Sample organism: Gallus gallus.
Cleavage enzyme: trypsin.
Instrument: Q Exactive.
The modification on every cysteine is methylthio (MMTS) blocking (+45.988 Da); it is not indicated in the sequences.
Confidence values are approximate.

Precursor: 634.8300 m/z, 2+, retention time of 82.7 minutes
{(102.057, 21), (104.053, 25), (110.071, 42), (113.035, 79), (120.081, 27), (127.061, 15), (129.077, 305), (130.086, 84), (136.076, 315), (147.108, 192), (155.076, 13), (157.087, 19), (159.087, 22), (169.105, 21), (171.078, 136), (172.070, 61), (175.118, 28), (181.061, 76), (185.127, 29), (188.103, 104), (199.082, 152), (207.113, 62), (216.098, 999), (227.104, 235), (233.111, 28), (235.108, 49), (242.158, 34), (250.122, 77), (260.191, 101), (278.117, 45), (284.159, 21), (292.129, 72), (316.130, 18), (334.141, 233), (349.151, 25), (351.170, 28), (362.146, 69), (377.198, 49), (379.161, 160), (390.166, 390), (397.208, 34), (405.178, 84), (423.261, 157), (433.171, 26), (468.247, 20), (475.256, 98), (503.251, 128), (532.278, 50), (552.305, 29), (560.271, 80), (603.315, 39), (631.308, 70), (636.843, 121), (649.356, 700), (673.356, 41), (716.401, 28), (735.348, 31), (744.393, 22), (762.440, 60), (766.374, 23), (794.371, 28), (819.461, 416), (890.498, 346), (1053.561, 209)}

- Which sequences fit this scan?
  1. TNYAGLPEYIK | 0.99

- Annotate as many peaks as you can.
  y3+ at 423.261; y4+ at 552.305; y5+ at 649.356; y6+ at 762.440; y7+ at 819.461; y8+ at 890.498; y9+ at 1053.561; b2+ at 216.098; b3+ at 379.161; y1-NH3+ at 130.086; b4-NH3+ at 433.171; a2+ at 188.103; a3+ at 351.170; int. YA-CO at 207.113; int. PE at 227.104; int. YA at 235.108; int. YAG at 292.129; int. NYA at 349.151; int. PEY at 390.166; int. GLPE at 397.208; int. LPEY at 503.251; imm Y at 136.076

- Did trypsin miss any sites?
  No missed sites.

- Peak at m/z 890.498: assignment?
  The peak at m/z 890.498 is assigned to y8+, which represents the last 8 residues (AGLPEYIK), charge 1+.

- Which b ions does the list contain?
  b2 and b3.

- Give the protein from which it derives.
  Uncharacterized protein (SIIL, A0A8V0Y3X9), residues 238 to 248.